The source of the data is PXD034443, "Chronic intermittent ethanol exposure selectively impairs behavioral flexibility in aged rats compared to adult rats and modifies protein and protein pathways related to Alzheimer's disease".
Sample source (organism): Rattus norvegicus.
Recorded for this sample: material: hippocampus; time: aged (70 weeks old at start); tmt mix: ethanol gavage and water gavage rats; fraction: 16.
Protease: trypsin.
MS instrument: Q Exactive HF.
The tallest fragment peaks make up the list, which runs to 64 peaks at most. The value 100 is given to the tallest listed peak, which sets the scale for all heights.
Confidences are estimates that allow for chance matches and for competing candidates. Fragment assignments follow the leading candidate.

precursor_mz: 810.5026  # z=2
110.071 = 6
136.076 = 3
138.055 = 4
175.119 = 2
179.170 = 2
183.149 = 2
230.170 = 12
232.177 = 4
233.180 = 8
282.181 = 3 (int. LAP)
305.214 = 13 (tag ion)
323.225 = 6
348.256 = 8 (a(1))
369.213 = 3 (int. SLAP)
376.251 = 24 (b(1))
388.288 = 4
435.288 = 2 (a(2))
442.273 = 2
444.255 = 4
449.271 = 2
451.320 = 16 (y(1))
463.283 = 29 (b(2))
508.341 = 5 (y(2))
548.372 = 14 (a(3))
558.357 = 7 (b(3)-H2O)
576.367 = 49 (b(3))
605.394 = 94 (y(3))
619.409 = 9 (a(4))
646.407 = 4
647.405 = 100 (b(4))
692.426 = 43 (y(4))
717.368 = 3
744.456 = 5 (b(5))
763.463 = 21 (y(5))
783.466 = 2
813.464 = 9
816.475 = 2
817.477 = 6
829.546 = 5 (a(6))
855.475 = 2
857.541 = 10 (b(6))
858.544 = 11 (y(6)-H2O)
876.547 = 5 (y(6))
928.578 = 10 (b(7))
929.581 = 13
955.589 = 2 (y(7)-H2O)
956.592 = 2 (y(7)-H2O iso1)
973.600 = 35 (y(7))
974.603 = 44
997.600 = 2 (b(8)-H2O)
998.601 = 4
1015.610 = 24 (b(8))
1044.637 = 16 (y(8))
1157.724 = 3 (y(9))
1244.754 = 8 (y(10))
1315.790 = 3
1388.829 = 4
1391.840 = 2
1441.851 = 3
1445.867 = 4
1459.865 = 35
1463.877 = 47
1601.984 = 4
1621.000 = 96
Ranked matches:
1. (+304.21)-ASLAPLASPGK(+304.21) [99%]
Modifications: a TMTpro tag on the N-terminus and a TMTpro tag on K11 | Molecular formula: C61[13C]14H128N14[15N]4O20 | Monoisotopic mass: 1618.9903 Da | Matched intensity: 62% | Protein: Rab11 family-interacting protein 5 (Rab11fip5, A0A0G2K1W1) | Residues: 624-634 | Species: Rattus norvegicus | Measured neutral mass: 1618.991 Da | Residues whose order the peaks leave open: none